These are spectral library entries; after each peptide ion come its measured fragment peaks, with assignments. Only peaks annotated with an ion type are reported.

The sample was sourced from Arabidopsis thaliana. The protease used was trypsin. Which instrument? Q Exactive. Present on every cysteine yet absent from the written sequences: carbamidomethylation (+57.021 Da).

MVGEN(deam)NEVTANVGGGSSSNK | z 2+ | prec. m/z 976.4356
417.181 → 4 b4;
435.224 → 5 y4;
458.192 → 3 internal N(deam)NEV;
522.249 → 4 y5;
579.273 → 6 y6;
629.224 → 2 b6-17;
636.295 → 13 y7;
646.249 → 3 b6;
675.300 → 4 y8-18;
693.311 → 56 y8;
792.395 → 19 y9;
832.870 → 2 y17^2+;
852.374 → 6 y18-18^2+;
856.345 → 3 b8-18;
861.386 → 8 y18^2+;
874.355 → 4 b8;
889.400 → 4 y10-17;
906.427 → 33 y10;
910.911 → 3 y19^2+;
957.403 → 4 b9-18;
959.451 → 3 y11-18;
1046.442 → 2 b10;
1060.492 → 9 y12-18;
1078.512 → 100 y12;
1142.468 → 3 b11-18;
1177.581 → 45 y13;
1241.537 → 2 b12-18;
1259.560 → 4 b12;
1288.603 → 6 y14-18;
1306.623 → 36 y14;
1402.643 → 6 y15-18;
1420.664 → 43 y15;
1517.673 → 12 b16;
1535.693 → 55 y16;
1703.736 → 9 y18-18;
1721.755 → 37 y18
Probability: 85%
Competing matches: MVGENN(deam)EVTANVGGGSSSNK 15%